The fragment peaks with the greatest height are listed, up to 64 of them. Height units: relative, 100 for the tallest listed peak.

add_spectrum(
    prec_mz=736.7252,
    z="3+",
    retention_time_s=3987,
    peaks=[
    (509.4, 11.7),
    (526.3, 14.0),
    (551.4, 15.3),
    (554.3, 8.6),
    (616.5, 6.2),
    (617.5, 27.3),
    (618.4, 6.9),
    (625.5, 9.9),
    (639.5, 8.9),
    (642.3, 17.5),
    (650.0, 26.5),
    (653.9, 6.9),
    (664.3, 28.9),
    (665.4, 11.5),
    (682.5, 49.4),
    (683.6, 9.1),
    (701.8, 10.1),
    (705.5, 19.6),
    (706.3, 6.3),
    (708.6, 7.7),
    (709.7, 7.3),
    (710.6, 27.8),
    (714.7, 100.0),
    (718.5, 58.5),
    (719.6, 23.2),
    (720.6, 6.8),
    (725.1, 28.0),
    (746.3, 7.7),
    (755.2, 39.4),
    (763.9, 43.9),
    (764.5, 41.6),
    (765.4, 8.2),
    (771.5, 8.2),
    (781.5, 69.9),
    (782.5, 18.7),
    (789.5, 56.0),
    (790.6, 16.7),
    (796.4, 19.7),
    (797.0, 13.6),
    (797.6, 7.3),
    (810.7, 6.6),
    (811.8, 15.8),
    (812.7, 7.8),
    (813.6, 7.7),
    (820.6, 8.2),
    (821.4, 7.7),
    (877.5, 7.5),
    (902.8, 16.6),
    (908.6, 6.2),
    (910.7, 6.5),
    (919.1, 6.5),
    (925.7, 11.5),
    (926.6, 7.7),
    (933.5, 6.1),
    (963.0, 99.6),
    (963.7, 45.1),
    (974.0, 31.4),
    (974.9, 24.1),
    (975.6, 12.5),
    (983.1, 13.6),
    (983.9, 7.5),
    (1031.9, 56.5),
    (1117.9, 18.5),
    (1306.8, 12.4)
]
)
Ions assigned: 617.5: y5+; 718.5: y6+; 789.5: y7+; 902.8: y8+; 714.7: y13++; 763.9: y14++; 820.6: y15++; 877.5: y16++; 983.1: y18++; 682.5: b6+; 781.5: b7+; 1306.8: b12+; 653.9: b12++; 710.6: b13++; 746.3: b14++; 1031.9: b19++; 771.5: y7-H2O+; 811.8: y15-H2O++; 551.4: b5-H2O+; 683.6: b6+ iso1; 719.6: y6+ iso1; 782.5: b7+ iso1; 790.6: y7+ iso1
Top candidate: ENPDLIVPEVEAIATDELLK, probability 99%
Chemical formula: C98H162N22O35
Calculated mass: 2207.1573 Da
Explained intensity: 50%
Bonds covered: 10 of 19
From protein: Formate-dependent phosphoribosylglycinamide formyltransferase (purT, P39771)
Location: 66-85
Precursor neutral mass: 2207.154 Da

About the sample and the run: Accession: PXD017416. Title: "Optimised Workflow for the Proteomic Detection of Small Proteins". The sample was sourced from Bacillus subtilis subsp. subtilis str. 168. Experimental condition: strain: 168 trp+; material: cells (intracellular proteins); extract: Lys-C digest; method: LTQ Orbitrap Elite, CID. Peptides were fragmented with CID. Fragment masses are of low resolution, good to about 0.5 m/z.